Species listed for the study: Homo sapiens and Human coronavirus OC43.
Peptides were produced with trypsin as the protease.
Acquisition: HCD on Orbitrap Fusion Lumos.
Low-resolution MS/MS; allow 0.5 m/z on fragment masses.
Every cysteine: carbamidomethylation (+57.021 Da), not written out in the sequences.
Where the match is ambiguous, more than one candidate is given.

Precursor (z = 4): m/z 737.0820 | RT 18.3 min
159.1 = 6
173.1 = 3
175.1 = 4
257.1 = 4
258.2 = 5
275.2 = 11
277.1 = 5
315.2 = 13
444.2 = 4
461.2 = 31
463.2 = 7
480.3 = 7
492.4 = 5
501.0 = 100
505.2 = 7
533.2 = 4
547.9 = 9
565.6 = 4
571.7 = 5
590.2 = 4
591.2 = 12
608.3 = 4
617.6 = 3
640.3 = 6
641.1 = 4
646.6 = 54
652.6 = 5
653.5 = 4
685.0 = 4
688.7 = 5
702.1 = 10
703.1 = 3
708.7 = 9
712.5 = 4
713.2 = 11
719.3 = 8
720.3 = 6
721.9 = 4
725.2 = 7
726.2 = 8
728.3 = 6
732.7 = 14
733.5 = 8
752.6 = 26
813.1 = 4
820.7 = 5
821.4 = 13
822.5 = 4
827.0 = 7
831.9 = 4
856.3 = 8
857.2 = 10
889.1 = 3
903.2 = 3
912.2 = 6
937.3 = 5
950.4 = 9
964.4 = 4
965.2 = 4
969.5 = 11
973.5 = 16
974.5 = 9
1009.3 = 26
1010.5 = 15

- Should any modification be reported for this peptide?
  No, there is none to report.

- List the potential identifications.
  PPDASHCEDPQAHTVTSDPVRDTQER (confident, 99%)

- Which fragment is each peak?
  y(1) at 175.1, y(8)²⁺ at 501.0, y(4) at 533.2, y(14)³⁺ at 547.9, y(17)³⁺ at 646.6, y(12)²⁺ at 702.1, b(13)-NH3²⁺ or b(13)-H2O²⁺ at 713.2, precursor-H2O⁴⁺ at 732.7, y(13)²⁺ at 752.6, y(25)³⁺ at 950.4, y(17)²⁺ at 969.5, b(18)²⁺ at 973.5, b(9) at 1009.3, b(9) M+1 at 1010.5

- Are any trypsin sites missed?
  Missed cleavage count: 1; located after R21.

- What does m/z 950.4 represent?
  Peak at m/z 950.4, assigned y(25)³⁺: the last 25 residues (PDASHCEDPQAHTVTSDPVRDTQER), charge 3+.

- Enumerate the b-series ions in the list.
  b9 and b18.

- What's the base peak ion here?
  m/z 501.0 = y(8)²⁺; the last 8 residues (PVRDTQER), charge 2+.